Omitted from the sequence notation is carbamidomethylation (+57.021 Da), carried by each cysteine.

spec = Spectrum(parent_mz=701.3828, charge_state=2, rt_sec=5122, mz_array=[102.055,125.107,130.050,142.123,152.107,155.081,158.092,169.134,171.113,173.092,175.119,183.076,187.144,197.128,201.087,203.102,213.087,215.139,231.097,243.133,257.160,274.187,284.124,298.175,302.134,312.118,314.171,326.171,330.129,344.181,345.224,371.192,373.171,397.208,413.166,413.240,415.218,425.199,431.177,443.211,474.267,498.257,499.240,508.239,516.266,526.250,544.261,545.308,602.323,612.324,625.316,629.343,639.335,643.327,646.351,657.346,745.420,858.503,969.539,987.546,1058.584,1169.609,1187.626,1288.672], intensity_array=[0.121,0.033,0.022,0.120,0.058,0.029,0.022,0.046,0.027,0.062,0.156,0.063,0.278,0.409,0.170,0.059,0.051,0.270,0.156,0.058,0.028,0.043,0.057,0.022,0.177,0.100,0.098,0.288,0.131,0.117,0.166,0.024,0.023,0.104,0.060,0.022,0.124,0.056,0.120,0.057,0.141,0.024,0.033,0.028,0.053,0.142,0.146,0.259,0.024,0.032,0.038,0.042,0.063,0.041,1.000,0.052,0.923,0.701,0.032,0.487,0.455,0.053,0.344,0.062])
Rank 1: LTEAELVTAEAVR (confidence 99%)
Modifications: none; Error: -0.0 ppm; Share of listed intensity explained: 93%; Backbone bonds with an ion: 12 of 12; Protein: Cytosolic 10-formyltetrahydrofolate dehydrogenase (ALDH1L1, O75891); Taxon: Homo sapiens; Order taken from the database: none
Interpreted peaks: 102.06: Imm-E, 155.08: internal-TA-H2O, 158.09: y1-NH3, 171.11: internal-AV, 173.09: internal-TA, 175.12: y1, 183.08: internal-EA-H2O, 187.14: a2, 197.13: b2-H2O, 201.09: internal-EA, 203.10: internal-TE-CO, 213.09: internal-TE-H2O, 215.14: b2, 231.10: internal-TE, 243.13: internal-EL, 257.16: y2-NH3, 274.19: y2, 284.12: internal-TEA-H2O, 302.13: internal-TEA, 312.12: internal-EAE-H2O, 314.17: internal-AEL, 326.17: b3-H2O, 330.13: internal-EAE, 344.18: b3, 345.22: y3, 371.19: internal-AEAV, 373.17: internal-TAEA, 397.21: b4-H2O, 413.24: internal-AELV, 415.22: b4, 431.18: internal-TEAE, 443.21: internal-EAEL, 474.27: y4, 516.27: a5, 526.25: b5-H2O, 544.26: b5, 545.31: y5, 639.34: b6-H2O, 646.35: y6, 657.35: b6, 745.42: y7, 858.50: y8, 969.54: y9-H2O, 987.55: y9, 1058.58: y10, 1169.61: y11-H2O, 1187.63: y11, 1288.67: y12

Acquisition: Organism: Homo sapiens. Sample details: method: Q Exactive, LC-MS/MS. Fragmentation used: HCD.